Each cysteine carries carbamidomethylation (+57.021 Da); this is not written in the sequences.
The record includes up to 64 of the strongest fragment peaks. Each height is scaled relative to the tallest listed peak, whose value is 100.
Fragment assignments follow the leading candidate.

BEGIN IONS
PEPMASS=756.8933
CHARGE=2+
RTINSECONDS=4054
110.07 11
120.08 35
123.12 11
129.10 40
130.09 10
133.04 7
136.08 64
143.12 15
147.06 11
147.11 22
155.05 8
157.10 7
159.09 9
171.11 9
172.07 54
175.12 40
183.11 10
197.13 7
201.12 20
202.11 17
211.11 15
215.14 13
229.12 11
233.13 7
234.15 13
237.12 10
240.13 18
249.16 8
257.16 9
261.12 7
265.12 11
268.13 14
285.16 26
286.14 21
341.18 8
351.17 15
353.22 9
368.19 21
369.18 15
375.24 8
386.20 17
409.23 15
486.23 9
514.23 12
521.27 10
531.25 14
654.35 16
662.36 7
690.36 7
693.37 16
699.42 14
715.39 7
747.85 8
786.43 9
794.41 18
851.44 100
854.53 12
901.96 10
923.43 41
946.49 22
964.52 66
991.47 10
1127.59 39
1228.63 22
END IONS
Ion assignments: 175.12 = y1 +R | 375.24 = y3 +SI | 693.37 = y6 +GNF | 794.41 = y7 +T | 851.44 = y8 +G | 964.52 = y9 +L | 1127.59 = y10 +Y | 1228.63 = y11 +T | 172.07 = b2 +GN | 285.16 = b3 +L | 386.20 = b4 +T | 662.36 = b6 +YL | 155.05 = b2-NH3 | 268.13 = b3-NH3 | 368.19 = b4-H2O | 369.18 = b4-NH3 | 531.25 = b5-H2O | 257.16 = a3 | 143.12 = int LG-CO | 171.11 = int LG | 183.11 = int SI-H2O | 197.13 = int LT-H2O | 201.12 = int SI | 215.14 = int LT | 237.12 = int TY-CO | 265.12 = int TY | 120.08 = Imm-F | 136.08 = Imm-Y
ID: GNLTYLGTGNFSIR
Posterior probability: 99%
Modifications: none | Chemical formula: C67H105N19O21 | Theoretical neutral mass: 1511.7732 Da | Precursor mass error: -0.8 ppm | Explained intensity: 59% | Bonds covered: 9 of 13 | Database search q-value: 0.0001 | Protein's organism: Ectocarpus siliculosus | Measured neutral mass: 1511.772 Da

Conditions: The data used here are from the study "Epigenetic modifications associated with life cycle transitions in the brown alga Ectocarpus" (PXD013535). organism=Ectocarpus siliculosus. Sample conditions: strain: Ec32; material: histones from isolated nuclei; extract: acid-extracted histones, SDS-PAGE gel band, protease digest. The protease here was trypsin. Spectra were acquired by HCD fragmentation; the instrument was Q Exactive HF-X.